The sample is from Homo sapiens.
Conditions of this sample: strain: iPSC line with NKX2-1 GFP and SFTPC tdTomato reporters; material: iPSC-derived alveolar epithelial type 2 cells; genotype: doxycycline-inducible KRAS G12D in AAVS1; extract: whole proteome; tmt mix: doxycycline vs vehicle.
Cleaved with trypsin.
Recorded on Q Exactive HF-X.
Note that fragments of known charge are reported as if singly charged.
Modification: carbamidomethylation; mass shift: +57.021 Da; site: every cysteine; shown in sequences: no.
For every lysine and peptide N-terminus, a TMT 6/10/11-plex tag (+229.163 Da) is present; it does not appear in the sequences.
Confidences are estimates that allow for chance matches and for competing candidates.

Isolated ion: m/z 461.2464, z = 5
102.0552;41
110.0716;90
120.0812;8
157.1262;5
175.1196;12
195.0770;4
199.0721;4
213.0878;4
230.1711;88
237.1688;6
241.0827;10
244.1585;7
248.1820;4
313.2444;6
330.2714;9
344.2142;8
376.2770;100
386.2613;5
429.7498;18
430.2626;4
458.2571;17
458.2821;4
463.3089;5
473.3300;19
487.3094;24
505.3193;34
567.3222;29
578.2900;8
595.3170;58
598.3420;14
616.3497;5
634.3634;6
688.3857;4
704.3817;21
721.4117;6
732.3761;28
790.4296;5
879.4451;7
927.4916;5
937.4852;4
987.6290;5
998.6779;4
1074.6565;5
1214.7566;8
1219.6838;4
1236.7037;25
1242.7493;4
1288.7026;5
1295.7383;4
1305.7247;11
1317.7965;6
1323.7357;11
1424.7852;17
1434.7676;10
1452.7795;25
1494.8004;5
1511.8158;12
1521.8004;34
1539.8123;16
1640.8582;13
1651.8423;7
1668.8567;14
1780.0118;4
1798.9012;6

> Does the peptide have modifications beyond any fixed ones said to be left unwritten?
Negative.

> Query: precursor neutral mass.
2301.196 Da; that is (m/z − 1.00728) times 5.

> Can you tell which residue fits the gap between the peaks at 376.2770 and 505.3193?
The spacing of 129.0423 matches glutamate (E), whose residue mass is 129.0426.

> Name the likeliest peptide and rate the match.
1. NNHHFKSESEEEK (0.99)

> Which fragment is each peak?
376.2770: y1
110.0716: immonium H
230.1711: cleaved tag
595.3170: b3
102.0552: immonium E
505.3193: y2
1521.8004: b9-18
567.3222: a3
732.3761: b4
1236.7037: b6
1452.7795: b8
487.3094: y2-18
704.3817: a4
1424.7852: a8
458.2571: b2
1539.8123: b9
1668.8567: b10
1640.8582: a10
1511.8158: a9
1323.7357: b7
1305.7247: b7-18
1434.7676: b8-18
120.0812: immonium F
578.2900: b3-17
344.2142: b1
879.4451: b5
244.1585: y2-18^2
1651.8423: b10-17
634.3634: y3
721.4117: int FKSE
616.3497: y3-18
1219.6838: b6-17
430.2626: a2
1295.7383: a7